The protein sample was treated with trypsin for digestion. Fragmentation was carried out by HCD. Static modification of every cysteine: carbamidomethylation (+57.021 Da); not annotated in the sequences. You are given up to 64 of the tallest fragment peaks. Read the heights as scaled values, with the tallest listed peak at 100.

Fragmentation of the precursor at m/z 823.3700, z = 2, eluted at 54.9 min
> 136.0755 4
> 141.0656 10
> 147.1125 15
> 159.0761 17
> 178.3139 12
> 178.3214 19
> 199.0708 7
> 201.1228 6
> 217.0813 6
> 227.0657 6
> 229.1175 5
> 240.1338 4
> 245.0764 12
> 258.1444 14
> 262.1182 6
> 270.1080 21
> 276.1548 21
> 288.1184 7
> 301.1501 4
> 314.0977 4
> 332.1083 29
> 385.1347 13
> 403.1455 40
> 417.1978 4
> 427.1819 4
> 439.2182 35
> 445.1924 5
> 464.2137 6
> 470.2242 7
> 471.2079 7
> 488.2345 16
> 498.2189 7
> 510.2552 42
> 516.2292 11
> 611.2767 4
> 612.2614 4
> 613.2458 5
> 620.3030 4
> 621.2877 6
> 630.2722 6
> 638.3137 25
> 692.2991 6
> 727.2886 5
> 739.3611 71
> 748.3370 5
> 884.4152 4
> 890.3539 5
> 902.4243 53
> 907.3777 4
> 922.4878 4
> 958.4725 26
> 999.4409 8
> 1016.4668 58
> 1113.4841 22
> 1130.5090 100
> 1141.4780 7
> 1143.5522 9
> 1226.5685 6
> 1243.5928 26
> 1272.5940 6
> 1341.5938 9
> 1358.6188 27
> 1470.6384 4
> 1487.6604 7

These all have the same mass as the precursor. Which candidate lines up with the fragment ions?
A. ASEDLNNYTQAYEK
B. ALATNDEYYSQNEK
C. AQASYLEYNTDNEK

Answer: A
How many b and y ions match? 18 for A, 2 for B and 2 for C.

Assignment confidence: 0.99
Matched peaks:
1130.5090,y9
739.3611,y6
1016.4668,y8
902.4243,y7
510.2552,y4
403.1455,b4
439.2182,y3
332.1083,int. SED
1358.6188,y11
1243.5928,y10
638.3137,y5
1113.4841,y9-NH3
270.1080,b3-H2O
276.1548,y2
159.0761,b2
488.2345,a5
147.1125,y1
258.1444,y2-H2O
385.1347,b4-H2O
245.0764,int. ED
516.2292,b5
141.0656,b2-H2O
1341.5938,y11-NH3
999.4409,y8-NH3
1487.6604,y12
498.2189,b5-H2O
199.0708,int. SE-H2O
288.1184,b3
630.2722,b6
201.1228,int. DL-CO
621.2877,y5-NH3
217.0813,int. SE
1226.5685,y10-NH3
464.2137,int. YTQA
227.0657,int. ED-H2O
727.2886,b7-NH3
445.1924,int. SEDL
229.1175,int. DL
890.3539,b8-NH3
613.2458,b6-NH3
612.2614,b6-H2O
907.3777,b8
1470.6384,y12-NH3
620.3030,y5-H2O
884.4152,y7-H2O
314.0977,int. SED-H2O
136.0755,imm. Y
301.1501,int. TQA